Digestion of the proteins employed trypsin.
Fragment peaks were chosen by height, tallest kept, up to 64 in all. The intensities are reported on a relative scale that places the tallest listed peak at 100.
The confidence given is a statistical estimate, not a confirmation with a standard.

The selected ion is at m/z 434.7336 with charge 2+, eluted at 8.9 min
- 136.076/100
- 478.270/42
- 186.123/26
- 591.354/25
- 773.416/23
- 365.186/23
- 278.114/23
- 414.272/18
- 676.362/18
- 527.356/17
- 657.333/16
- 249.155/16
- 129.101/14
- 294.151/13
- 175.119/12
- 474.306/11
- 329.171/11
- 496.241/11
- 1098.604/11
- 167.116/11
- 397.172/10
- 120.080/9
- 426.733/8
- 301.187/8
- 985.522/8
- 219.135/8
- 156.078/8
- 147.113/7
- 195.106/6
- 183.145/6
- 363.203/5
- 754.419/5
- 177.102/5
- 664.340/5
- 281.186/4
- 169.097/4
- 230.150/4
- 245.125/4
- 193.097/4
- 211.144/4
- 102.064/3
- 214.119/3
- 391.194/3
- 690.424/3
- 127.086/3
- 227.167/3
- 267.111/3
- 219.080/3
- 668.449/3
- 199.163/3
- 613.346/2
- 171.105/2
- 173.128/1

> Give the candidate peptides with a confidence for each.
GGYIIAM[Oxidation]K [99%]

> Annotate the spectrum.
y1 147.113; y2 294.151; y3 365.186; y4 478.270; y5 591.354; y6 754.419; b3 278.114; b4 391.194; y2-CH4SO 230.150; y3-CH4SO 301.187; y4-CH4SO 414.272; y5-CH4SO 527.356; y6-CH4SO 690.424; a4 363.203; int AM[Oxidation] 219.080; immonium Y 136.076